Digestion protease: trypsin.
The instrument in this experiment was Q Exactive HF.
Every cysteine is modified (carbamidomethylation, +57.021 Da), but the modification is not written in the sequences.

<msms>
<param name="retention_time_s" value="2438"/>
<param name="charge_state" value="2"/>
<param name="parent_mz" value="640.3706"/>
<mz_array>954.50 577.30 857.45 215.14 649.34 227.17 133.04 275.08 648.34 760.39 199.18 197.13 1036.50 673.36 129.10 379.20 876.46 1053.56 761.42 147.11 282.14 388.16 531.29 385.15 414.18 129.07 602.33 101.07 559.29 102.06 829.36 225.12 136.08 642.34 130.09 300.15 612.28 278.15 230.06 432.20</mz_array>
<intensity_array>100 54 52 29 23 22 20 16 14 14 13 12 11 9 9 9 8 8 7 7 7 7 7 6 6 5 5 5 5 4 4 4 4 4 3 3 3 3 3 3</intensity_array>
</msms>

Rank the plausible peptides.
{"ILVPPSAASAPTR": 0.99}

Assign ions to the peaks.
197.13 internal VP | 199.18 a2 | 227.17 b2 | 282.14 internal PPS | 531.29 y5 | 602.33 y6 | 673.36 y7 | 760.39 y8 | 857.45 y9 | 954.50 y10 | 1053.56 y11
Probable co-eluting peptide: EICNLAPTTMK, 2+, precursor 639.31. Ions: 147.11 y1 | 278.15 y2 | 379.20 y3 | 577.30 y5 | 648.34 y6 | 761.42 y7